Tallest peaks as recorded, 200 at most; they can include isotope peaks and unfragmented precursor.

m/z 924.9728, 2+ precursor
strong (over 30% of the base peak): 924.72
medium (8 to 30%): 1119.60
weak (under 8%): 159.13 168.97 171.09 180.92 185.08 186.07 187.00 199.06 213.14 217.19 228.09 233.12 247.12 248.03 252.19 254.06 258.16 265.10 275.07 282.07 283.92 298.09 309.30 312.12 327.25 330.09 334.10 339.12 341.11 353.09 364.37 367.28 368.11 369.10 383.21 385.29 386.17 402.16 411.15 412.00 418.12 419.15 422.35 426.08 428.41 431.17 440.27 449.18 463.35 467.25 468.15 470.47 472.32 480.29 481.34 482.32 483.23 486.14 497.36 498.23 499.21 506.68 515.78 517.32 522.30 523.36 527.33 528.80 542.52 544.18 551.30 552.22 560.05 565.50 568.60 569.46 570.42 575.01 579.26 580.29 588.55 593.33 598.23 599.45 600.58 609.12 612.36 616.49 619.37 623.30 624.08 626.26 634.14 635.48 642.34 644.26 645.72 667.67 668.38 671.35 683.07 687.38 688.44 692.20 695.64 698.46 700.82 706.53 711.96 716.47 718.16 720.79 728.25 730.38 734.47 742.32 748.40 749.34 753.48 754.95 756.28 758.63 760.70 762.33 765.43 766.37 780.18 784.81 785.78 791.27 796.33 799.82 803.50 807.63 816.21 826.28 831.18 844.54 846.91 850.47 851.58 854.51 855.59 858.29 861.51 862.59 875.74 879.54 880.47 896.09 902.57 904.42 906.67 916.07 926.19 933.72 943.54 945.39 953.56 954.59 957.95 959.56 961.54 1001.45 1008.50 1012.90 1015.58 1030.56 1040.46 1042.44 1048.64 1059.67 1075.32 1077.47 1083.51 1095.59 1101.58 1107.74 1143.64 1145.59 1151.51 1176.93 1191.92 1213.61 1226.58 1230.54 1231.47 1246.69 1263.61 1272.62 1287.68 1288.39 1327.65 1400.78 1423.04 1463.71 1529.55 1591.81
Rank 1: SAVQK[Label:13C(6)15N(2)]PPSTGSAPAIESVD
Reliability: 0.99
Molecular formula: C72[13C]6H129N19[15N]2O30
Precursor error: -2.5 ppm
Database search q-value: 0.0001
Protein match: Gamma-taxilin (TXLNG, Q9NUQ3)
Protein positions: 510-528
Protein's organism: Homo sapiens
Precursor neutral mass: 1847.931 Da
Fragment annotation: b12 at 1119.60; y7 at 730.38; y14 at 1327.65; b4 at 386.17; b14 at 1287.68; b3 at 258.16; b2 at 159.13; b15 at 1400.78; b11 at 1048.64; b10 at 961.54; y2 at 233.12; b12-H2O at 1101.58; y4 at 449.18; y15 at 1463.71; b8 at 803.50; b5 at 522.30; b6 at 619.37; b9 at 904.42; y13 at 1230.54; b10-H2O at 943.54; y13 isotope at 1231.47; b7 at 716.47; b11-H2O at 1030.56; b7-H2O at 698.46; y16 at 1591.81; y10 at 945.39; y4-H2O at 431.17

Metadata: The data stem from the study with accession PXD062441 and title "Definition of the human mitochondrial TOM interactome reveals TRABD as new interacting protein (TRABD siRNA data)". Species of origin: Homo sapiens. Experimental condition: strain: HEK293 Flp-In T-REx; material: whole cell lysate; medium: SILAC DMEM high glucose with 10% dialyzed FBS; time: 72 h after siRNA transfection; silac mix: TRABD siRNA versus non-targeting siRNA. The digestion used trypsin. Peptides were fragmented with HCD and the spectra were recorded on Orbitrap Ascend. The fragment scans are low resolution (about ±0.5 m/z).